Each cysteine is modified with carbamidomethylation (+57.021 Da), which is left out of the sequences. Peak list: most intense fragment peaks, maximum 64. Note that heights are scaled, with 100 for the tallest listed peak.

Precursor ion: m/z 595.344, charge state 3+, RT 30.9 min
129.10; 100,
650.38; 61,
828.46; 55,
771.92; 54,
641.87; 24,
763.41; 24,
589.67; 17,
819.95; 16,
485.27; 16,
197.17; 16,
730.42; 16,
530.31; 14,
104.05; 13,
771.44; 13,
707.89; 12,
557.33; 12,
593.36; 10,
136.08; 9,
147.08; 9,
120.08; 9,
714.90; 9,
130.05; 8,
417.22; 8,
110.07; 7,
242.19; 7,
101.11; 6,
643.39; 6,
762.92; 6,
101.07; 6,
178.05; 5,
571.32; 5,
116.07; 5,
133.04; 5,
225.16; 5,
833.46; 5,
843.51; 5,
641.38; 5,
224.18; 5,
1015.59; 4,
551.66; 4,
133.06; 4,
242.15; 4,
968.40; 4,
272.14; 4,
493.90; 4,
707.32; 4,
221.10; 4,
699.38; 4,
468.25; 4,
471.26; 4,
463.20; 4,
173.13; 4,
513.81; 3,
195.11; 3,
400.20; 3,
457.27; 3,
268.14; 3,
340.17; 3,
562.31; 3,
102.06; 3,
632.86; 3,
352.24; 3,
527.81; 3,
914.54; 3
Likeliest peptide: KLQDQRTALSIIQRN, 99%
Molecular formula: C75H134N26O24
Calculated mass: 1783.0064 Da
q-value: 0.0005
Peptide ends: one end was not made by the enzyme
Explained peaks: [(101.07, "imm. Q"), (101.11, "a1"), (133.06, "y1"), (224.18, "b2-H2O"), (225.16, "b2-NH3"), (242.15, "int. LQ"), (242.19, "b2"), (272.14, "y2-NH3"), (352.24, "b3-H2O"), (400.20, "y3-NH3"), (417.22, "y3"), (468.25, "b4-NH3"), (471.26, "b8^2"), (485.27, "b4"), (527.81, "b9^2"), (530.31, "y4"), (562.31, "b10-H2O^2"), (571.32, "b10^2"), (589.67, "precursor-NH3^3"), (641.38, "y11-H2O^2"), (641.87, "y11-NH3^2"), (643.39, "y5"), (650.38, "y11^2"), (699.38, "y12-NH3^2"), (707.89, "y12^2"), (730.42, "y6"), (762.92, "y13-H2O^2"), (763.41, "y13-NH3^2"), (771.92, "y13^2"), (819.95, "y14-NH3^2"), (828.46, "y14^2"), (843.51, "y7"), (914.54, "y8"), (1015.59, "y9")]

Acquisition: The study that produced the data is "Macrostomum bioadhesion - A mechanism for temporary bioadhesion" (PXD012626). Derived from Macrostomum lignano. The sample was digested using Lys-N. Instrument used: Q Exactive. Fragmentation used: HCD.